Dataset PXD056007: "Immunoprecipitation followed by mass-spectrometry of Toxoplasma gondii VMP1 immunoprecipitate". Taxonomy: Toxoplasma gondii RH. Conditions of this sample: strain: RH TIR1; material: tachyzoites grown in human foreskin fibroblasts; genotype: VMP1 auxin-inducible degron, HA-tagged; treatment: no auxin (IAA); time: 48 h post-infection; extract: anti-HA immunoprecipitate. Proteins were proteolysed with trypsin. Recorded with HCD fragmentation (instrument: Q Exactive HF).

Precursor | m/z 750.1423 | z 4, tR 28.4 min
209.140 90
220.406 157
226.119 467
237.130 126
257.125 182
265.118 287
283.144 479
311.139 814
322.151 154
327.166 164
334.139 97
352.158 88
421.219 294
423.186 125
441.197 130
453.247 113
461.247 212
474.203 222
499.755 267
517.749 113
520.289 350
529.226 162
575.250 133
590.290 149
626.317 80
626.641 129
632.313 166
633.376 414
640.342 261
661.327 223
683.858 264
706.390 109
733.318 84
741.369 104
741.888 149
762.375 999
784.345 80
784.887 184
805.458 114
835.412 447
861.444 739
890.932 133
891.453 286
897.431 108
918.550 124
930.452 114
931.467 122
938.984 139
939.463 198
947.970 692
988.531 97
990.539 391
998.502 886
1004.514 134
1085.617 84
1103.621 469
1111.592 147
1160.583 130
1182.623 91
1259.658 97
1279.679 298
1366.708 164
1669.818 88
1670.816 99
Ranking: {"GQATLPSHVVLPQTSDSPAIHVTAEASQR": "99%"}
Modifications: none
Elemental formula: C128H209N39O44
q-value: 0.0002
Protein: Alveolin domain containing intermediate filament IMC1 (BN1205_024030, A0A0F7V263)
Protein's organism: Toxoplasma gondii
Measured neutral mass: 2996.540 Da
Stretches of unproven order: G1-A3, T4-V10, P12-Q13, A26-R29
Explained peaks: 226.119: PQ internal, 257.125: b3, 322.151: PSH internal, 327.166: PQT internal, 421.219: PSHV internal, 453.247: b5-18, 461.247: y4, 499.755: y9^2, 520.289: PSHVV internal, 529.226: PQTSD internal, 590.290: y5, 632.313: y18^3, 633.376: PSHVVL internal, 640.342: y12^2, 661.327: y6, 683.858: y13^2, 706.390: b14-18^2, 741.369: y14^2, 762.375: y7, 784.887: y15^2, 835.412: y16^2, 861.444: y8, 890.932: y17-17^2, 939.463: y18-17^2, 947.970: y18^2, 990.539: b10, 998.502: y9, 1004.514: y19^2, 1085.617: b11-18, 1103.621: b11, 1111.592: y10, 1182.623: y11, 1279.679: y12, 1366.708: y13, 1669.818: y16, 1670.816: y16 13C